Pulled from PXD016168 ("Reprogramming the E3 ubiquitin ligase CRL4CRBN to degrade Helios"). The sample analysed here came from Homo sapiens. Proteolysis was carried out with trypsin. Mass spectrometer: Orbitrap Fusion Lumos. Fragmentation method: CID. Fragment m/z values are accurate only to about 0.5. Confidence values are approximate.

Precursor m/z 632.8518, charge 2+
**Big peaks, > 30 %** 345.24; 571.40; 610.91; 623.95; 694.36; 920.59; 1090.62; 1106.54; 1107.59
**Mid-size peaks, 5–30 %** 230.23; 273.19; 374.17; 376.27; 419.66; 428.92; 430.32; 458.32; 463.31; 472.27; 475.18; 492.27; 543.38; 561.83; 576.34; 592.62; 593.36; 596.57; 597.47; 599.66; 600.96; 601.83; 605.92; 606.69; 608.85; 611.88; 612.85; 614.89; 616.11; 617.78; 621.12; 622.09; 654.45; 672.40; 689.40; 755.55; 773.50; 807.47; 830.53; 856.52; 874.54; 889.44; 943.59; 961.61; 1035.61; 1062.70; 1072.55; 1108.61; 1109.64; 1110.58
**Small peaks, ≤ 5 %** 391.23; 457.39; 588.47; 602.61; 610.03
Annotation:
- y3, 391.23
- y4, 492.27
- y5, 593.36
- y6, 694.36
- y7, 807.47
- y8, 920.59
- b1, 345.24
- b2, 458.32
- b3, 571.40
- b4, 672.40
- b5, 773.50
- b6, 874.54
- b7, 961.61
- b8, 1090.62
- y3-NH3, 374.17
- y4-NH3, 475.18
- y5-NH3, 576.34
- b4-H2O, 654.45
- b5-H2O, 755.55
- b6-H2O, 856.52
- b7-H2O, 943.59
- b8-H2O, 1072.55
- a2, 430.32
- a3, 543.38
- a8, 1062.70
- precursor-H2O++, 623.95
Putative peptide: [+229.1629]-DLLTTTSER [0.99]
Modified residues: a TMT 6/10/11-plex tag on the N-terminus
Calculated monoisotopic mass: 1263.6873 Da
Precursor error: +1.4 ppm
Explained intensity: 52%
Cleavages seen: 8 of 8
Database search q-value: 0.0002
Measured neutral mass: 1263.689 Da
Order not fixed by the main ion series: none